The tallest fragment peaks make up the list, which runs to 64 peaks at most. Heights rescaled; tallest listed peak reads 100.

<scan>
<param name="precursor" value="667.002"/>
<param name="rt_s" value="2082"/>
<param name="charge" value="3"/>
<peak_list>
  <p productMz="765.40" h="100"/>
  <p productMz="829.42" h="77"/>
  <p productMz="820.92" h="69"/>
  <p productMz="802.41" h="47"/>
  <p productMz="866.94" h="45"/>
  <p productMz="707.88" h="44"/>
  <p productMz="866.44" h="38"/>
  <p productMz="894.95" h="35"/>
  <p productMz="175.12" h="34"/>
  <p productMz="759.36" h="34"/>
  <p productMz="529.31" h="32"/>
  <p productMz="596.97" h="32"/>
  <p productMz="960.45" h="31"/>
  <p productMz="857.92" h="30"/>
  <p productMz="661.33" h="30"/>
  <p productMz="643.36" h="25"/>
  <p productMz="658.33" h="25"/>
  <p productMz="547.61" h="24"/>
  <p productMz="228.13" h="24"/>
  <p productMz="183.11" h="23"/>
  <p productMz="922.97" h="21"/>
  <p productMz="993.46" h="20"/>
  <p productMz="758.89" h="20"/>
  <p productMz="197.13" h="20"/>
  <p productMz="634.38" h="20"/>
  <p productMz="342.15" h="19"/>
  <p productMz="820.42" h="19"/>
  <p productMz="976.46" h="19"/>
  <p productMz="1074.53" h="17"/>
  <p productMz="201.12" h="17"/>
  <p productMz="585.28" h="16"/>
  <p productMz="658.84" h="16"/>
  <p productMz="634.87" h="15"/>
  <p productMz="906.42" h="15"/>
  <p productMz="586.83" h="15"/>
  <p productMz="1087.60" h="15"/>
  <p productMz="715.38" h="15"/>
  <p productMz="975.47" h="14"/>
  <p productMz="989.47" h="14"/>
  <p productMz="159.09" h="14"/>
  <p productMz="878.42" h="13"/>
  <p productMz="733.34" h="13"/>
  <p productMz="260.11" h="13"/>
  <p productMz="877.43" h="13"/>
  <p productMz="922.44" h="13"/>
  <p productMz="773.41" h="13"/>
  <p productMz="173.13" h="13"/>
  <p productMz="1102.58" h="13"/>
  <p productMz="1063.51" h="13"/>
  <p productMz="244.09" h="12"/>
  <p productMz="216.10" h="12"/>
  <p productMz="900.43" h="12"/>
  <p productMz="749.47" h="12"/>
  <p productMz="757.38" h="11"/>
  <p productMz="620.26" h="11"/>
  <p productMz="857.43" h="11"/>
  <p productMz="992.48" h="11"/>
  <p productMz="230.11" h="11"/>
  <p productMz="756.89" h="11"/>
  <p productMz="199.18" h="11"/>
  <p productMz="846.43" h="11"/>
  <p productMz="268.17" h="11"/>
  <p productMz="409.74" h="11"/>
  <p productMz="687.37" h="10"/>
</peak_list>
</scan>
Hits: {"[Gln->pyro-Glu]-QVMQDELDRKEEQVLR": "very high"}
Molecular formula: C83H139N25O30S; Calculated mass: 1997.9840 Da; Intensity explained: 39%; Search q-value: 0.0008; Species: Homo sapiens; Neutral mass: 1997.984 Da
Fragment matches: 175.12 (y1+) | 773.41 (y6+) | 529.31 (y8++) | 586.83 (y9++) | 643.36 (y10++) | 707.88 (y11++) | 765.40 (y12++) | 829.42 (y13++) | 894.95 (y14++) | 596.97 (y14+++) | 342.15 (b3+) | 756.89 (y12-NH3++) | 820.42 (y13-H2O++) | 820.92 (y13-NH3++) | 183.11 (a2+) | 757.38 (y12-NH3++ M+1)

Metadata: The biological source of the sample is Homo sapiens. Sample conditions: strain: HEK-293T; material: cells; genotype: Flag empty vector; treatment: anti-Flag immunoprecipitation; time: 48 h after transfection; extract: Flag M2-agarose pull-down, SDS-PAGE. Protein cleavage by trypsin. The peptide ions were fragmented by HCD; the mass spectrometer was Orbitrap Fusion Lumos.